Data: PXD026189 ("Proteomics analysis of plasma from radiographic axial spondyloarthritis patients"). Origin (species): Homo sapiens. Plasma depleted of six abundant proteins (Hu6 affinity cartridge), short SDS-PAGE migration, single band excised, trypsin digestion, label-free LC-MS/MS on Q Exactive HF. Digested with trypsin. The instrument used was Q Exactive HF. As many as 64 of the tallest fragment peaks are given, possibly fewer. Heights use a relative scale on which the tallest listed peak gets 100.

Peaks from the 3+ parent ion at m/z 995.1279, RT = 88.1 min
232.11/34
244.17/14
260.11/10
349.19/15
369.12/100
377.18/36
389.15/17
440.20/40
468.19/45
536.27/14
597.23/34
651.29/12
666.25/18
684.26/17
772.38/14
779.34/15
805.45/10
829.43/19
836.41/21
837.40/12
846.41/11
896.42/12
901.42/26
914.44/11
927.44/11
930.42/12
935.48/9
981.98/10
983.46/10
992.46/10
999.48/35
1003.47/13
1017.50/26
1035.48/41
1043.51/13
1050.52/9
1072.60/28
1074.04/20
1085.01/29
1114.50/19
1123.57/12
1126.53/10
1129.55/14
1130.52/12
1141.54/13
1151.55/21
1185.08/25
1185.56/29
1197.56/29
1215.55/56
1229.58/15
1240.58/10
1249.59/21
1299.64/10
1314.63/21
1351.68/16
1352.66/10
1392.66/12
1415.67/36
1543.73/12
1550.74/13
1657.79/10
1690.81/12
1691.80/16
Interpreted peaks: 536.27 = y4, 651.29 = y5 +D, 836.41 = y7 +GK, 999.48 = y8 +Y, 1114.50 = y9 +D, 1215.55 = y10 +T, 1314.63 = y11 +V, 1415.67 = y12 +T, 1543.73 = y13 +Q, 772.38 = y13(2+), 1690.81 = y14 +F, 927.44 = y15(2+) +Y, 1035.48 = y17(2+) +SQ[+0.9840], 1085.01 = y18(2+) +V, 1141.54 = y19(2+) +L, 1185.08 = y20(2+) +S, 1249.59 = y21(2+) +E, 914.44 = b8, 1130.52 = b10 +SQ[+0.9840], 1050.52 = y9-CH4SO, 1151.55 = y10-CH4SO, 1197.56 = y10-H2O, 1351.68 = y12-CH4SO, 837.40 = y14-NH3(2+), 1003.47 = y17-CH4SO(2+), 1240.58 = y21-H2O(2+), 369.12 = b3-H2O, 468.19 = b4-H2O, 597.23 = b5-H2O, 684.26 = b6-H2O, 896.42 = b8-H2O, 983.46 = b9-H2O, 232.11 = internal C[+57.0215]V-CO, 260.11 = internal C[+57.0215]V, 349.19 = internal YGK, 377.18 = internal FQT, 389.15 = internal C[+57.0215]VE, 1691.80 = y14 13C
Assignment: EPC[+57.0215]VESLVSQ[+0.9840]YFQTVTDYGKDLM[+15.9949]EK, probability 95%
Mods: carbamidomethylation on C3, deamidation on Q10 and oxidation on M23; Error: +3.5 ppm; Bonds covered: 16 of 24; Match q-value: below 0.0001; Protein: Apolipoprotein A-II (APOA2, P02652); Protein's organism: Homo sapiens